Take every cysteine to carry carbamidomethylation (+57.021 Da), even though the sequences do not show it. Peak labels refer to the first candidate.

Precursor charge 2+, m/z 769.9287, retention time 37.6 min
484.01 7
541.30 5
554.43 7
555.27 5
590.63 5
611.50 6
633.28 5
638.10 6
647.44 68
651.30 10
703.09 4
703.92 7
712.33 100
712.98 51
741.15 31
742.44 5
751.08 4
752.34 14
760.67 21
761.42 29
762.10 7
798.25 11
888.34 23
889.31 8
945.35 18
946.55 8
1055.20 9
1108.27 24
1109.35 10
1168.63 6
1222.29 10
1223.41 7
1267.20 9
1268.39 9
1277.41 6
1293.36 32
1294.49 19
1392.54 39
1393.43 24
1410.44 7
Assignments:
y6: 651.30
y7: 798.25
y10: 1055.20
y11: 1168.63
y13 2+: 712.33
b4: 484.01
b5: 541.30
b7: 741.15
b8: 888.34
b9: 945.35
b10: 1108.27
b11: 1222.29
b12: 1293.36
b12 2+: 647.44
b13: 1392.54
y6-H2O: 633.28
prec-H2O 2+: 760.67
b8 iso1: 889.31
b10 iso1: 1109.35
b11 iso1: 1223.41
b12 iso1: 1294.49
b13 iso1: 1393.43
Proposed sequence: DRVLGSIFGYNAVK
Estimated probability: 0.99
Modifications: none | Error: +11.4 ppm | Share of listed intensity explained: 72% | Cleavages seen: 11 of 13 | Protein's organism: Trichococcus patagoniensis | Order not fixed by the main ion series: R2-V3, S6-I7

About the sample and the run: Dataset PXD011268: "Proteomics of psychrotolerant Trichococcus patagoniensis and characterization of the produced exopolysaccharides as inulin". The sample originates from Trichococcus patagoniensis. Sample conditions: strain: DSM 18806T; material: cells; treatment: growth at 0 °C; extract: French press lysate, in-gel tryptic digest; fraction: gel slice c. Digestion enzyme: trypsin. Spectra were recorded on LTQ Orbitrap using CID fragmentation. Fragment masses are of low resolution, good to about 0.5 m/z.